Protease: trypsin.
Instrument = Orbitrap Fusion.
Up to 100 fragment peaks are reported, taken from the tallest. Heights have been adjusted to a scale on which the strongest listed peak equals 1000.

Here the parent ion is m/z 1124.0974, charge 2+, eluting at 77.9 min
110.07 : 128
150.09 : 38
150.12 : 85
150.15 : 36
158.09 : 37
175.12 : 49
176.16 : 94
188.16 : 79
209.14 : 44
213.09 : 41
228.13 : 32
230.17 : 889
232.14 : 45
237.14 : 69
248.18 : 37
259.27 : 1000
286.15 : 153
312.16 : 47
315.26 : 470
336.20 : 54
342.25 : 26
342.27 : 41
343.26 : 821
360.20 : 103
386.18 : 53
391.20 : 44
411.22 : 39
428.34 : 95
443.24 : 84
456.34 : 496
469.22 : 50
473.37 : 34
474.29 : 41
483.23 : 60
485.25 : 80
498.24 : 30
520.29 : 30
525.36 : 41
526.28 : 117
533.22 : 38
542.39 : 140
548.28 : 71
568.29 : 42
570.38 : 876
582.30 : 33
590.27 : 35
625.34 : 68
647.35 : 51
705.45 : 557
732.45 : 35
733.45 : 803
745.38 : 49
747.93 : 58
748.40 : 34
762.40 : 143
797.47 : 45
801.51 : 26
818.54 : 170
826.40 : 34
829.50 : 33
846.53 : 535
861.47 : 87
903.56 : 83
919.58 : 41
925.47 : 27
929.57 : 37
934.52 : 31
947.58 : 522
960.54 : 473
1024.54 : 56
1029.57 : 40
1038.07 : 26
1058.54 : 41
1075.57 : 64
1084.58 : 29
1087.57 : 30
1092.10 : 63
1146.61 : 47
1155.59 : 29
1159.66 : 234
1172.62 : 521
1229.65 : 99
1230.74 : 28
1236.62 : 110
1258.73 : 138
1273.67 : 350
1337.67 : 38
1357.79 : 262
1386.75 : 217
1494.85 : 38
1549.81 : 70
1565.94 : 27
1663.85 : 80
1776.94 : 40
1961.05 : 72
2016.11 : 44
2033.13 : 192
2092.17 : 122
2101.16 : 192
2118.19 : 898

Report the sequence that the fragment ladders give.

The neutral mass of the precursor (m/z 1124.0974, 2+) is 2246.180 Da.

y series from the C-terminal end, starting value H2O + H+ (19.018):
y1 175.12: +156.10 = R
y2 232.14: +57.02 = G
y3 360.20: +128.06 = Q
From the end of the y ladder to the whole peptide (MH+): 1886.99 = an unassigned stretch

From the N-terminus, the b series, with one proton (1.007) as its origin:
b1 343.26: +342.25 = L/I with the terminal +229.16
b2 456.34: +113.08 = L/I
b3 570.38: +114.04 = N
b4 733.45: +163.07 = Y
b5 846.53: +113.08 = L/I
b6 947.58: +101.05 = T
b8 1159.66: +212.08 = a mass that would fit D + P
b9 1258.73: +99.07 = V
b10 1357.79: +99.06 = V
b11 1494.85: +137.06 = H

Joining the ladders at b 1494.85 and y 360.20: 393.14 = an unassigned stretch

Combined: (tmt)-LLNYLT[212.08]VVH[393.14]QGR. These steps give only the mass of each gap. L is written for L/I.

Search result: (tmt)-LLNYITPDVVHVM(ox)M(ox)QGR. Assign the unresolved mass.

212.08 = PD (calculated 212.080)
393.14 = VM(ox)M(ox) (calculated 393.139)
Peptide mass: 2246.175 Da (calculated).

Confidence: firm, 99%
Peak assignments: 110.07 [H immonium] | 158.09 [y1-NH3] | 175.12 [y1] | 230.17 [whole tag] | 232.14 [y2] | 312.16 [int. PDV] | 315.26 [a1] | 336.20 [int. VVH] | 343.26 [b1] | 360.20 [y3] | 391.20 [int. LNY] | 411.22 [int. PDVV] | 428.34 [a2] | 443.24 [y4-CH4SO] | 456.34 [b2] | 542.39 [a3] | 548.28 [int. PDVVH] | 570.38 [b3] | 590.27 [y5-CH4SO] | 647.35 [int. PDVVHV] | 705.45 [a4] | 733.45 [b4] | 747.93 [b11++] | 797.47 [b12++] | 818.54 [a5] | 826.40 [y7-CH4SO] | 829.50 [b5-NH3] | 846.53 [b5] | 919.58 [a6] | 925.47 [y8-CH4SO] | 929.57 [b6-H2O] | 947.58 [b6] | 1024.54 [y9-CH4SO] | 1092.10 [precursor-CH4SO++] | 1159.66 [b8] | 1236.62 [y11-CH4SO] | 1258.73 [b9] | 1337.67 [y12-CH4SO] | 1357.79 [b10] | 1494.85 [b11]